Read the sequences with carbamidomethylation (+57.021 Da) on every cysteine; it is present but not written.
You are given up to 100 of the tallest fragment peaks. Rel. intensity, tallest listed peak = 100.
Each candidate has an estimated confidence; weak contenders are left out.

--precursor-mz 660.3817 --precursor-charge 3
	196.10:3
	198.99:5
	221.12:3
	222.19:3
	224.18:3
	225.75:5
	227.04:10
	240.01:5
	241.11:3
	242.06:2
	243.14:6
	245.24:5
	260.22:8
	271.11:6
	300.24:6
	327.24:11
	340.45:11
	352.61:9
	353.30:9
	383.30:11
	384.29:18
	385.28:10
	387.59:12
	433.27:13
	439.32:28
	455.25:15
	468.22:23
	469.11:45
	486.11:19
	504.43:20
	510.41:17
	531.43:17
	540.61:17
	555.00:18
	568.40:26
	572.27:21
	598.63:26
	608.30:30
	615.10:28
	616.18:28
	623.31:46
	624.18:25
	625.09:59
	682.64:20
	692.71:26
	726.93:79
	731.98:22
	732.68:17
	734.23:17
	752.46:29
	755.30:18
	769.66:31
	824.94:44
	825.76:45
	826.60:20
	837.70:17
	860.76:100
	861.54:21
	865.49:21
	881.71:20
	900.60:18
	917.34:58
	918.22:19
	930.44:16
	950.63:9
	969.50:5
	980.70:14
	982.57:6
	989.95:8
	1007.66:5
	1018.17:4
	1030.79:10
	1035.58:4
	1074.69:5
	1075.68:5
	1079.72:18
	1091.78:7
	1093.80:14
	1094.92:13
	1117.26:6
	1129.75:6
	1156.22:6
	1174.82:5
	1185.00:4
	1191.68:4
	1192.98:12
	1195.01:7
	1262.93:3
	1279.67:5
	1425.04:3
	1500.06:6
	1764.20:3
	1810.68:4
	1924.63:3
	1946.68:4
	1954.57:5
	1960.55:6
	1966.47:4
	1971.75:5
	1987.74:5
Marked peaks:
| m/z | ion |
|---|---|
| 260.22 | y2 |
| 900.60 | y8 |
| 692.71 | y12²⁺ |
| 837.70 | b7 |
| 950.63 | b8 |
| 1079.72 | b9 |
| 540.61 | b9²⁺ |
| 824.94 | b14²⁺ |
| 860.76 | b15²⁺ |
| 917.34 | b16²⁺ |
| 243.14 | y2-NH3 |
| 531.43 | b9-H2O²⁺ |
| 572.27 | y5 or y10²⁺ |
Top hit: (+26)-RNVQALEIELQSQLALK
Match probability: 75%

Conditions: Species sampled: Arabidopsis thaliana. Protein cleavage by trypsin. Instrument for these spectra: LTQ Orbitrap Velos. Expect fragment mass errors of up to 0.5 m/z.